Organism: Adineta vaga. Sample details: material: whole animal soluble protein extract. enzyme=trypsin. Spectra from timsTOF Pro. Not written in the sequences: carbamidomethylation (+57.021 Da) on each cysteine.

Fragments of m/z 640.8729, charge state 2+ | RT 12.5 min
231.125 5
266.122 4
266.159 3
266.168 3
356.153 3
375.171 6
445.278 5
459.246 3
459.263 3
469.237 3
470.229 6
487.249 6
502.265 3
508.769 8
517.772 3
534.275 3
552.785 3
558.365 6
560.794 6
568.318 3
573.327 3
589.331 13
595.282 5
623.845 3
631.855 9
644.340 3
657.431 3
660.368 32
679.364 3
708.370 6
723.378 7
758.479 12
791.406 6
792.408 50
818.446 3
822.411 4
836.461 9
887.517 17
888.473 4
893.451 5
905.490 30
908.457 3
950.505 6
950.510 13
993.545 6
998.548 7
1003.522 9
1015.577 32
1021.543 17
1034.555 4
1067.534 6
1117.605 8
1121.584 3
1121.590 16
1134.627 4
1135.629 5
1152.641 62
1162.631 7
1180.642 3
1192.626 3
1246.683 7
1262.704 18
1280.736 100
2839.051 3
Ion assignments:
y4 445.28
y5 558.37
y6 657.43
y7 758.48
y8 887.52
y9 1015.58
y10 1152.64
b2 266.16
b6 723.38
b7 836.46
b8 950.51
b9 1021.54
b10 1134.63
y9-NH3 998.55
y10-NH3(2+) 568.32
b7-H2O 818.45
b9-H2O 1003.52
b9-H2O(2+) 502.27
b10-NH3 1117.61
a9 993.55
prec-H2O(2+) 631.86
prec 1280.74
b10 M+1 1135.63
Leading candidate: KHQETVINALK, 99%
PTMs: none; Precursor mass error: +5.0 ppm; Share of listed intensity explained: 52%; Backbone bonds with an ion: 10 of 10; Order not fixed by the main ion series: none
Likely also present: SASQLMAEANKK (2+), giving b5 487.25, y5 589.33, y6 660.37, y7 791.41